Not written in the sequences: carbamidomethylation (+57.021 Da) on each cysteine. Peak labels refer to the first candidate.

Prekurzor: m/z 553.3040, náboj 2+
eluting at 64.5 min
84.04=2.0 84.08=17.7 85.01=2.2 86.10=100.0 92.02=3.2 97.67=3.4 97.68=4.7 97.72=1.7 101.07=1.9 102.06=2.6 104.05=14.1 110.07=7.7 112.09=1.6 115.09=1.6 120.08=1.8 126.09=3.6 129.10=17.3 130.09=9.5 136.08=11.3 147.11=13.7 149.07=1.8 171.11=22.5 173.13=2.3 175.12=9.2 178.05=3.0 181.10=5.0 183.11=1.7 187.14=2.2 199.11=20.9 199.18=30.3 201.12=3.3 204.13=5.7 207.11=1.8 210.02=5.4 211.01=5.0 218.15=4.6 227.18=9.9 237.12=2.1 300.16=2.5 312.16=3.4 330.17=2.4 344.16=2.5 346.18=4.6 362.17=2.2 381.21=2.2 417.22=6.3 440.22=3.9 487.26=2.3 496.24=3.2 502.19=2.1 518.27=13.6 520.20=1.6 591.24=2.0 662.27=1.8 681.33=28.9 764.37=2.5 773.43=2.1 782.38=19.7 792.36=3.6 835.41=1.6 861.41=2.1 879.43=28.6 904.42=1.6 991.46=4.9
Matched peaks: y1 175.12, y3 346.18, y4 417.22, y5 518.27, y6 681.33, y7 782.38, y8 879.43, y8^2 440.22, b2 227.18, y7-H2O 764.37, a2 199.18, internal PT-CO 171.11, internal PT-H2O 181.10, internal PT 199.11, internal PTY-H2O 344.16, internal PTY 362.17, L/I immonium 86.10, R-NH3 immonium 112.09, Y immonium 136.08
Candidate sequences:
* LLPTYTAGNR, 0.99
Calculated mass: 1104.5928 Da; Precursor neutral mass: 1104.593 Da

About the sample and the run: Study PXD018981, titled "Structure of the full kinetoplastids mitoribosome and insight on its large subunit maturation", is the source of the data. Organisms in this study: Leishmania tarentolae and Trypanosoma cruzi cruzi. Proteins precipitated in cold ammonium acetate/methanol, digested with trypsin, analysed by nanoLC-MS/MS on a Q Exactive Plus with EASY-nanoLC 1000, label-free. The protein sample was treated with trypsin for digestion. These are HCD spectra.